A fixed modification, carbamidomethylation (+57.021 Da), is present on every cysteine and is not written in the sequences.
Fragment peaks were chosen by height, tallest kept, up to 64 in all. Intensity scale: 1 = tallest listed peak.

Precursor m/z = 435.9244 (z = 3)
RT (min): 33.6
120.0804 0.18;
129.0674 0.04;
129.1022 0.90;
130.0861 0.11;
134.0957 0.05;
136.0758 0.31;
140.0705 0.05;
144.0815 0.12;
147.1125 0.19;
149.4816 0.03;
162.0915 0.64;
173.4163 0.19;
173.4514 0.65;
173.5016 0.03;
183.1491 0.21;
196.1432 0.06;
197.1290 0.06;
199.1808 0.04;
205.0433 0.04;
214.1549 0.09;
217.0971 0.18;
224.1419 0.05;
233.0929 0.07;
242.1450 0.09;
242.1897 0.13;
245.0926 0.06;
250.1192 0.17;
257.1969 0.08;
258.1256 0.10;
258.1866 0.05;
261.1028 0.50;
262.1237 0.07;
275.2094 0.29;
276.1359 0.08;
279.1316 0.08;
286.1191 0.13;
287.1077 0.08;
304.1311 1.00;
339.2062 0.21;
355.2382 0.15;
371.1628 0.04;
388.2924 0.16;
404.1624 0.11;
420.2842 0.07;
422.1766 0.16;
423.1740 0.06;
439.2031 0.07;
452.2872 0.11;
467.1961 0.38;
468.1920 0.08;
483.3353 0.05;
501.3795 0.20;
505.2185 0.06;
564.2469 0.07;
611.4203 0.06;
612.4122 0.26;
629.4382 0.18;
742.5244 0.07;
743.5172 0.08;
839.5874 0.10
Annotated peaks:
m/z 120.0804: imm. F
m/z 129.1022: y1-H2O+
m/z 130.0861: y1-NH3+
m/z 136.0758: imm. Y
m/z 147.1125: y1+
m/z 162.0915: a1+
m/z 242.1897: int(LK)
m/z 257.1969: y2-H2O+
m/z 258.1866: y2-NH3+
m/z 275.2094: y2+
m/z 276.1359: a2+
m/z 286.1191: b2-H2O+
m/z 287.1077: b2-NH3+
m/z 304.1311: b2+
m/z 339.2062: int(PIQ)
m/z 355.2382: int(IQL)
m/z 388.2924: y3+
m/z 439.2031: a3+
m/z 452.2872: int(PIQL)
m/z 467.1961: b3+
m/z 483.3353: int(QLLK)
m/z 501.3795: y4+
m/z 564.2469: b4+
m/z 612.4122: y5-NH3+
m/z 629.4382: y5+
m/z 742.5244: y6+
Rank 1: [+42.0106]-FNYPIQLLKK
How sure: good, 85%
Alternative assignments: none of these - speculative, 15%
Modifications: acetylation on the N-terminus | Molecular formula: C64H100N14O15 | Monoisotopic mass: 1304.7493 Da | Precursor mass error: +1.6 ppm | Cleavages seen: 8 of 9 | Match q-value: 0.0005 | From protein: Oxidoreductase, NAD-binding domain protein (wlbA, D5RFG6) | Residues: 133-142 | Organism: Fusobacterium nucleatum

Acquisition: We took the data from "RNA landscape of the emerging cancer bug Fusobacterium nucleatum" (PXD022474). The sample under study is from Fusobacterium nucleatum subsp. nucleatum ATCC 23726. Recorded for this sample: strain: ATCC 23726. Protein cleavage by trypsin. Measured on Orbitrap Fusion (HCD).